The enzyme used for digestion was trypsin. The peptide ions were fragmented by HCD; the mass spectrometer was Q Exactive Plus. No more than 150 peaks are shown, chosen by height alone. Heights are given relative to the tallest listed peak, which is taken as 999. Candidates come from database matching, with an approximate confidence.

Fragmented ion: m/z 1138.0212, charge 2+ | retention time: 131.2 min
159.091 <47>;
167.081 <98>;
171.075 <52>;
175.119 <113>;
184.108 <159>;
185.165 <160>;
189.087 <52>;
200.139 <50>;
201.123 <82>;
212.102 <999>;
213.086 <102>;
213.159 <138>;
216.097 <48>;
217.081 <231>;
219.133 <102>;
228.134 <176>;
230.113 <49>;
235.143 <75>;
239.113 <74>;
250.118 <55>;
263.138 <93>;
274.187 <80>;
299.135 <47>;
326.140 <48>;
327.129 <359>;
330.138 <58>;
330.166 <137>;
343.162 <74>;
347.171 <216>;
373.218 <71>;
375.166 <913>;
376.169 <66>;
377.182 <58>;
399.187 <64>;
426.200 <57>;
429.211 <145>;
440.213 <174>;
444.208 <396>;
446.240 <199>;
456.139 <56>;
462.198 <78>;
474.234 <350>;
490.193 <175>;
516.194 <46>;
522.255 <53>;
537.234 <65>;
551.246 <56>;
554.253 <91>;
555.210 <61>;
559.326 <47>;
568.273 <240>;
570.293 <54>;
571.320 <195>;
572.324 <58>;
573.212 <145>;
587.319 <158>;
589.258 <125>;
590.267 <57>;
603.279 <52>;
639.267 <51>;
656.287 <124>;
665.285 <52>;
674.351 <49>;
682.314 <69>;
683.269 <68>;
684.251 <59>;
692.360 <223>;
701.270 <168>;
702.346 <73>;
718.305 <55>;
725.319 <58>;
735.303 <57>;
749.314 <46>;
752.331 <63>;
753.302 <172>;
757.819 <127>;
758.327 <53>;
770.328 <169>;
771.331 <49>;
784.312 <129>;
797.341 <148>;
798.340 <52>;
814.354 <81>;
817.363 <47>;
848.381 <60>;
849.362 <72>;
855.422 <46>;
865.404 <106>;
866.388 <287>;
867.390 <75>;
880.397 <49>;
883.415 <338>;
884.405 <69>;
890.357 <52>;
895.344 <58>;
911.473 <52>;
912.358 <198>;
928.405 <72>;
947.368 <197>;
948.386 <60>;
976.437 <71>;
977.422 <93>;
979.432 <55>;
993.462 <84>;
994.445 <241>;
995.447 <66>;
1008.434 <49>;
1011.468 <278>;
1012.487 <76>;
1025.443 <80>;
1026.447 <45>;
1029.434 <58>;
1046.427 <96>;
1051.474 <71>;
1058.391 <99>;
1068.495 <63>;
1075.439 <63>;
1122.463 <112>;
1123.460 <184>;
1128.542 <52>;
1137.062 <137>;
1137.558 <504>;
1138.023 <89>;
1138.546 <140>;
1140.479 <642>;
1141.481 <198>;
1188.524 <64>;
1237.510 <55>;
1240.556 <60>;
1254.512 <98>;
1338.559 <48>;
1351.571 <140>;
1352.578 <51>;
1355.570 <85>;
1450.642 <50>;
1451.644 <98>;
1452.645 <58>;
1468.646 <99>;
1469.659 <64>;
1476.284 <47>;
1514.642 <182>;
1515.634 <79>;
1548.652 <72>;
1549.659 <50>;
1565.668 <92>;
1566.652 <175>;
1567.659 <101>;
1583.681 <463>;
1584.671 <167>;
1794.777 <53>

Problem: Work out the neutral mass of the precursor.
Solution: Taking the proton mass 1.00728 off the m/z and then multiplying by 2 gives 2274.028 Da.

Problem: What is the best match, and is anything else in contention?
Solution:
1) TDLNPDNLQGGDDLDPNYVLS (confidence 0.99)

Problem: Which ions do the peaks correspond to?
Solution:
189.087 a2
201.123 y2-H2O
217.081 b2
219.133 y2
327.129 internal-NPD
330.166 b3
343.162 internal-DLN
375.166 internal-PNY
376.169 internal-PNY iso1
377.182 internal-NYV
426.200 b4-H2O
440.213 internal-DLNP
444.208 b4
474.234 internal-PNYV
490.193 internal-DPNY
568.273 internal-PDNLQ
587.319 internal-PNYVL
639.267 b6-NH3
656.287 b6
674.351 y6-H2O
692.360 y6
753.302 b7-NH3
770.328 b7
771.331 b7 iso1
855.422 a8
865.404 b8-H2O
866.388 b8-NH3
867.390 b8-NH3 iso1
883.415 b8
993.462 b9-H2O
994.445 b9-NH3
995.447 b9-NH3 iso1
1011.468 b9
1051.474 b10-NH3
1068.495 b10
1138.023 parent^2
1355.570 b13
1450.642 b14-H2O
1468.646 b14
1469.659 b14 iso1
1565.668 b15-H2O
1566.652 b15-NH3
1567.659 b15-NH3 iso1
1583.681 b15
1584.671 b15 iso1
1794.777 b17

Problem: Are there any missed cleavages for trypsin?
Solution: The peptide contains none.

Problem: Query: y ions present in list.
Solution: y2 and y6.

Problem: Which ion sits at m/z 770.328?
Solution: You are looking at b7 at m/z 770.328, which corresponds to the first 7 residues (TDLNPDN), charge 1+.